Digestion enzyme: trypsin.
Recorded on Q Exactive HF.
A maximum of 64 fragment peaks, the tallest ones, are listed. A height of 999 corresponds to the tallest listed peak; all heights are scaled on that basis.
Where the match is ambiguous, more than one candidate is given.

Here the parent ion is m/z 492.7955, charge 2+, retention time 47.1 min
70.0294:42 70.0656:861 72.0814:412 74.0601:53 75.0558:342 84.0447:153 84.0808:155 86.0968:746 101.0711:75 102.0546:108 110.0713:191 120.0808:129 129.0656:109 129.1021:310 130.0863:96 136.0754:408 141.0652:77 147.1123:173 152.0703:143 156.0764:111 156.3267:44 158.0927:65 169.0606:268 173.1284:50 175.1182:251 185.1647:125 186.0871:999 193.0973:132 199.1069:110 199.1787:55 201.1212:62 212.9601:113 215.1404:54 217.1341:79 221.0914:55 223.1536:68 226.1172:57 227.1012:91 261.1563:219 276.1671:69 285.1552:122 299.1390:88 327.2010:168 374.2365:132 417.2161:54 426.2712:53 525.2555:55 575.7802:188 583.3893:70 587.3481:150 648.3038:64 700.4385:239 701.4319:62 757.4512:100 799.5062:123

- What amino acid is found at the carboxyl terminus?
  K, lysine.

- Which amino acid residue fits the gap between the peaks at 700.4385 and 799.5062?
  The two peaks differ by 99.0677; this matches valine (V), residue mass 99.0684.

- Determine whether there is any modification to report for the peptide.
  No, nothing to report.

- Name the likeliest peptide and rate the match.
    GQVINVLNK [0.99]

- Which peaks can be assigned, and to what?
  72.0814: V immonium
84.0447: Q-NH3 immonium
84.0808: K-NH3 immonium
86.0968: L/I immonium
101.0711: Q immonium
129.1021: y_1-H2O
130.0863: y_1-NH3
147.1123: y_1
158.0927: a_2
169.0606: b_2-NH3
186.0871: b_2
261.1563: y_2
285.1552: b_3
327.2010: internal VIN
374.2365: y_3
426.2712: internal VINV
587.3481: y_5
700.4385: y_6
799.5062: y_7

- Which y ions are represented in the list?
  y1, y2, y3, y5, y6 and y7.